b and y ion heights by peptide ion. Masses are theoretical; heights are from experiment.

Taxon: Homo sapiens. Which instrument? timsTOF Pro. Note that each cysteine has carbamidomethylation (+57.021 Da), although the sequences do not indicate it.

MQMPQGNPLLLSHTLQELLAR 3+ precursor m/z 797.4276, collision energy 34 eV
1000.5680 = 100 y18++ | 260.1064 = 76 b2 | 1066.0883 = 46 y19++ | 584.3276 = 31 y10++
802.4802 = 31 y14++ | 391.1468 = 27 b3 | 952.0416 = 25 y17++ | 246.1561 = 23 y2
997.4594 = 23 b9 | 697.4117 = 22 y12++ | 842.5094 = 21 y7 | 472.3242 = 21 y4
888.0123 = 18 y16++ | 540.8116 = 14 y9++ | 673.2796 = 13 b6 | 488.1996 = 13 b4
729.4254 = 13 y6 | 859.5016 = 13 y15++ | 616.2582 = 12 b5 | 1080.6160 = 6 y9
601.3668 = 6 y5 | 1393.8162 = 6 y12 | 943.5571 = 5 y8

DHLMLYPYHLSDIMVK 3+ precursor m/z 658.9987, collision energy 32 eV
610.3018 = 100 b5 | 253.0931 = 96 b2 | 601.8156 = 96 y10++ | 773.3651 = 83 b6
739.8892 = 73 y12++ | 692.3647 = 67 y6 | 246.1812 = 57 y2 | 942.5077 = 56 y8
366.1772 = 55 b3 | 865.4075 = 50 b14++ | 471.7575 = 49 y8++ | 585.7737 = 48 b9++
497.2177 = 47 b4 | 1202.6238 = 45 y10 | 743.3452 = 44 b12++ | 683.3472 = 38 y11++
861.9515 = 38 y14++ | 1105.5710 = 36 y9 | 805.4488 = 33 y7 | 914.9417 = 26 b15++
377.2217 = 25 y3 | 685.8317 = 25 b11++ | 805.4095 = 25 y13++ | 490.3058 = 24 y4
553.2892 = 23 y9++ | 799.8872 = 11 b13++ | 1033.4812 = 11 b8 | 870.4178 = 10 b7

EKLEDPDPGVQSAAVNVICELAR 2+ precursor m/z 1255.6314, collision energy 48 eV
648.3134 = 100 y5 | 827.3781 = 87 b7 | 974.5088 = 80 y8 | 1208.5793 = 47 b11
615.2985 = 29 b5

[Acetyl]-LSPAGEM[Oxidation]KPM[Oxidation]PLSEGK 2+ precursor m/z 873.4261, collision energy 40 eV
872.4182 = 100 b8 | 777.3811 = 84 y7 | 597.2878 = 83 b6 | 1406.6654 = 53 y13
1149.5642 = 49 y10 | 468.2453 = 36 b5 | 874.4339 = 34 y8

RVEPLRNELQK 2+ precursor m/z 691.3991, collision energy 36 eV
1225.6899 = 100 y10 | 595.3562 = 41 b5 | 997.5789 = 25 y8 | 751.4573 = 19 b6
385.2194 = 10 b3

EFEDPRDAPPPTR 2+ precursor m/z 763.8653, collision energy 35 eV
889.3687 = 100 b7 | 1057.4585 = 88 b9 | 567.3250 = 59 y5 | 373.2194 = 56 y3
1397.6808 = 56 y12 | 638.3621 = 27 y6 | 753.3890 = 27 y7

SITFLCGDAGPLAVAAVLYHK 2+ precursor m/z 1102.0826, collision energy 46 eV
562.3235 = 100 b5 | 1022.4612 = 78 b10 | 560.3191 = 75 y4 | 730.4246 = 72 y6
801.4617 = 49 y7 | 284.1717 = 48 y2 | 659.3875 = 48 y5 | 449.2395 = 39 b4
1181.7041 = 34 y11 | 965.4397 = 25 b9 | 971.5673 = 23 y9 | 900.5302 = 13 y8
1238.7256 = 11 y12 | 302.1711 = 10 b3